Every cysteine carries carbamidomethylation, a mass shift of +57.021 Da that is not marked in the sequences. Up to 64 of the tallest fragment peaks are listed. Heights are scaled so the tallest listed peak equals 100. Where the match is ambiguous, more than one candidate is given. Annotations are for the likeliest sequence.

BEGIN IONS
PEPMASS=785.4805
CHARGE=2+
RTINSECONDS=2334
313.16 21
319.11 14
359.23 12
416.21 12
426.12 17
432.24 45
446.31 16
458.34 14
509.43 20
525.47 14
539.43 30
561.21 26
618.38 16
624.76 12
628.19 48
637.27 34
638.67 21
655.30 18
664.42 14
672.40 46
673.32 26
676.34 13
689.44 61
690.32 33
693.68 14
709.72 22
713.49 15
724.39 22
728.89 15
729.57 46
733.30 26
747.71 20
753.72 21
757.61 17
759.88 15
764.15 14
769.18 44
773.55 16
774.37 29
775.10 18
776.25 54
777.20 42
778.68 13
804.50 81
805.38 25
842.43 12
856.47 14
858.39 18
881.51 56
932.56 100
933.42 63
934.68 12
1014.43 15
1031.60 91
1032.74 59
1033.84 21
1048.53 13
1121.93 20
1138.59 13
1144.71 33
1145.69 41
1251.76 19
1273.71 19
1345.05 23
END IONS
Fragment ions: 319.11 = y3 +GSR, 432.24 = y4 +L, 561.21 = y5 +E, 689.44 = y6 +K, 804.50 = y7 +D, 932.56 = y8 +K, 1031.60 = y9 +V, 1144.71 = y10 +L, 637.27 = y11 2+ +Q, 728.89 = y13 2+ +LA, 539.43 = b5, 881.51 = b8 +VKD, 1138.59 = b10 +KE, 1251.76 = b11 +L, 672.40 = y12 2+ or y6-NH3, 776.25 = p-H2O 2+, 690.32 = y6 M+1, 805.38 = y7 M+1, 933.42 = y8 M+1, 1032.74 = y9 M+1
Possible peptides:
- ILAQLVKDKELGSR | uncertain
- ILAQLVKDKEIGSR | uncertain
Observed mass: 1568.946 Da

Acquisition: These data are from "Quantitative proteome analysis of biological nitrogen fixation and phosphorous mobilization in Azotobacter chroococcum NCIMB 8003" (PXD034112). Recorded for this sample: organism: Azotobacter chroococcum; strain: NCIMB 8003; material: cells. The enzyme used for digestion was trypsin. The peptide ions were fragmented by CID; the mass spectrometer was Orbitrap Fusion. Fragment tolerance: 0.5 m/z.